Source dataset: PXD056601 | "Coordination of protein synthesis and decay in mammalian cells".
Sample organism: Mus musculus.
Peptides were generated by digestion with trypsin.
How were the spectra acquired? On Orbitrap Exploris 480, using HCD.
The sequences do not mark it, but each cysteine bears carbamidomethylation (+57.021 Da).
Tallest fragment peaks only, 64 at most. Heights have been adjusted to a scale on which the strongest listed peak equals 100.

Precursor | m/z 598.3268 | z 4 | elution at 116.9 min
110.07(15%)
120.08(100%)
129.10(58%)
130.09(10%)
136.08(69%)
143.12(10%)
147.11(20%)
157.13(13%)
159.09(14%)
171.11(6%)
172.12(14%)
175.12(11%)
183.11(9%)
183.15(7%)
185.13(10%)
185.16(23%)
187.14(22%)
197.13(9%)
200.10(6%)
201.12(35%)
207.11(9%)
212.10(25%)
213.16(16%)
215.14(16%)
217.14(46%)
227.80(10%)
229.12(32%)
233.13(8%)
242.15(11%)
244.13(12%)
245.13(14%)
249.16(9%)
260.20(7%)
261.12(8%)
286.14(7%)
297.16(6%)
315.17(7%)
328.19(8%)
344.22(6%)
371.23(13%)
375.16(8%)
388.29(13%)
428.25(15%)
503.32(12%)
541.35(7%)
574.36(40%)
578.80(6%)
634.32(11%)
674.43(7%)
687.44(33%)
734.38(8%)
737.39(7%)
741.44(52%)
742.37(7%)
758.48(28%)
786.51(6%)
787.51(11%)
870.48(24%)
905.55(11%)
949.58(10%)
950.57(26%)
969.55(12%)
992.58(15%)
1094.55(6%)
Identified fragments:
120.08: immonium F
136.08: immonium Y
129.10: y1-H2O
741.44: y7-NH3
574.36: y5
201.12: LS internal
687.44: y6
758.48: y7
212.10: PN internal
185.16: VL-CO internal
187.14: LT-CO internal
147.11: y1
215.14: LT internal
213.16: VL internal
992.58: y9
428.25: LADK internal
371.23: y7-NH3^2
157.13: AL-CO internal
388.29: y3
503.32: y4
244.13: DK internal
905.55: y8
634.32: b12-H2O^2
130.09: y1-NH3
185.13: AL internal
183.11: LS-H2O internal
197.13: LT-H2O internal
734.38: b14-H2O^2
375.16: b3
261.12: b2
233.13: a2
315.17: EGK internal
260.20: y2
344.22: y6^2
297.16: EGK-H2O internal
Peptide call: YPNPEEGKGVLTLSFALADKIK [firm, 99%]
Elemental formula: C110H176N26O33
Calculated mass: 2389.2893 Da
Mass error: -4.7 ppm
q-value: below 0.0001
From protein: Phosphopentomutase (Pgm2, Q7TSV4)
Neutral mass: 2389.278 Da
Order not fixed by the main ion series: Y1-P2, P4-L13